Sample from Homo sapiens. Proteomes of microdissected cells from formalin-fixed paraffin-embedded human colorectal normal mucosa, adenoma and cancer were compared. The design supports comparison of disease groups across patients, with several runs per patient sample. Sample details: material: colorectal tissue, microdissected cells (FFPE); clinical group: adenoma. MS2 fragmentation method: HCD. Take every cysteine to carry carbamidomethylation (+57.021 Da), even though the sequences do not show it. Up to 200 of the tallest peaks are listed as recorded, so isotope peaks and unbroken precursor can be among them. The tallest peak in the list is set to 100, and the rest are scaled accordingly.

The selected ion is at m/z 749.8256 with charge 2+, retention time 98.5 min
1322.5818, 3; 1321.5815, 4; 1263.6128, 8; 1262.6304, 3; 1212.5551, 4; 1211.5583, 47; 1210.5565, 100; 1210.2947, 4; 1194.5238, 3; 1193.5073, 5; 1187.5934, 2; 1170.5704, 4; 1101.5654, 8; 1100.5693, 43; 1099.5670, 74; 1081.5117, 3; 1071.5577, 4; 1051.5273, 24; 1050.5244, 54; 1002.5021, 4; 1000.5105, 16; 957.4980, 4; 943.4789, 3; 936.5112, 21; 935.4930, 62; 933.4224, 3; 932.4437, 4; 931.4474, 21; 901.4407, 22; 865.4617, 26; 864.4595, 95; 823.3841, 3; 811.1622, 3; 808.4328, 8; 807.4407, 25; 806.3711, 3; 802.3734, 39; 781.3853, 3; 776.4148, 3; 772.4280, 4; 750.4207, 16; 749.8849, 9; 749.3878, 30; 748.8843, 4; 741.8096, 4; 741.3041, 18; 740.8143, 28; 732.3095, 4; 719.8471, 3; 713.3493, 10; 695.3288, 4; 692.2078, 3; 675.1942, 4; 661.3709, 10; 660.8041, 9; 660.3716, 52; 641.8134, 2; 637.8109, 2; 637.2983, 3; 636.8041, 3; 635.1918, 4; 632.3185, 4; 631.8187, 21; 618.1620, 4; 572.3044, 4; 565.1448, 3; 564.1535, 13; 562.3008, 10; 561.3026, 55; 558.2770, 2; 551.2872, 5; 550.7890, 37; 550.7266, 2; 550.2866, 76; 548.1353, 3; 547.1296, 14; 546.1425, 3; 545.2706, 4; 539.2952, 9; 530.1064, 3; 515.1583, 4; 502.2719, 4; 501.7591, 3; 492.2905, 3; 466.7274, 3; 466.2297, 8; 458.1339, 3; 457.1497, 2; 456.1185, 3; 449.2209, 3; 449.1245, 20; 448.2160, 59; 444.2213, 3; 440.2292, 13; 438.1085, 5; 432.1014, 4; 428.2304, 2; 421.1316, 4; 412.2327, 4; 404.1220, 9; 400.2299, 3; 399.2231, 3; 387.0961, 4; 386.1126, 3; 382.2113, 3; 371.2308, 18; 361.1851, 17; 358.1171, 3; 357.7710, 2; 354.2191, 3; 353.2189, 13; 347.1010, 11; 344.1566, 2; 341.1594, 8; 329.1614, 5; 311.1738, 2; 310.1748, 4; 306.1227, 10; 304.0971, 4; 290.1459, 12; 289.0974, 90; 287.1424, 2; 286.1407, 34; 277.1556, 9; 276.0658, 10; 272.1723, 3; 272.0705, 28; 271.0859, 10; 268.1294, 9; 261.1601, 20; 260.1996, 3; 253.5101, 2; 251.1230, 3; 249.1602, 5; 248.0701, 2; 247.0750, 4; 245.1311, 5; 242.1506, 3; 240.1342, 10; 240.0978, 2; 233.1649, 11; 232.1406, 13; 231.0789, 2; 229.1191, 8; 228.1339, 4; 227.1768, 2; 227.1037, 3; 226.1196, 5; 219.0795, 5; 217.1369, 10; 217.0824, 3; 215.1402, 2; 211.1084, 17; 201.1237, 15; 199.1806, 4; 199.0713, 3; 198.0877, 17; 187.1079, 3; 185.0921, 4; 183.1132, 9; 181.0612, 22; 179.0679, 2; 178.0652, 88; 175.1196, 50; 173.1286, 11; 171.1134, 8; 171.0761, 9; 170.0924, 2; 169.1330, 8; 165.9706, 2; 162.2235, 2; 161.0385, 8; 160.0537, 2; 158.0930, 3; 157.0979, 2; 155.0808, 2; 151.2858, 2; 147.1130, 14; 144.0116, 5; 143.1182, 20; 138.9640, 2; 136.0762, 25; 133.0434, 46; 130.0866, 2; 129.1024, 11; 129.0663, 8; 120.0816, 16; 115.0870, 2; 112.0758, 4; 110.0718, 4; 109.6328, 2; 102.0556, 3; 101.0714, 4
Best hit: CQCDAGFVLSADR, 99%
Mods: only the fixed ones; Formula: C60H95N19O22S2; Calculated monoisotopic mass: 1497.6340 Da; Intensity explained: 49%; Bonds covered: 11 of 12; From protein: IgGFc-binding protein (FCGBP, Q9Y6R7); Stretches of unproven order: C1-Q2
Matched peaks: y1 +R (175.1196); y2 +D (290.1459); y3 +A (361.1851); y4 +S (448.2160); y5 +L (561.3026); y6 +V (660.3716); y7 +F (807.4407); y8 +G (864.4595); y9 +A (935.4930); y10 +D (1050.5244); y11 +C (1210.5565); b2 +CQ (289.0974); b3 +C (449.1245); b4 +D (564.1535); b5 +A (635.1918); b6 +G (692.2078); y1-NH3 (158.0930); y3-NH3 (344.1566); y11-NH3 (1193.5073); y12-NH3 (1321.5815); y12-H2O 2+ (660.8041); b2-H2O (271.0859); b2-NH3 (272.0705); b3-NH3 (432.1014); b4-H2O (546.1425); b4-NH3 (547.1296); b5-NH3 (618.1620); b6-NH3 (675.1942); a1 (133.0434); a3 (421.1316); parent-H2O 2+ (740.8143); parent-NH3 2+ (741.3041); internal AG (129.0663); internal LS-CO (173.1286); internal LS-H2O (183.1132); internal LS (201.1237); internal CD-CO (248.0701); internal CD (276.0658); internal CDA (347.1010); internal VLSA (371.2308); internal QCD (404.1220); imm Q (101.0714); imm F (120.0816); y4 isotope (449.2209); b4-NH3 isotope (548.1353); y5 isotope (562.3008); y6 isotope (661.3709); parent-NH3 2+ isotope (741.8096); y8 isotope (865.4617); y10 isotope (1051.5273); y11 isotope (1211.5583); y11 2nd isotope (1212.5551); y12-NH3 isotope (1322.5818)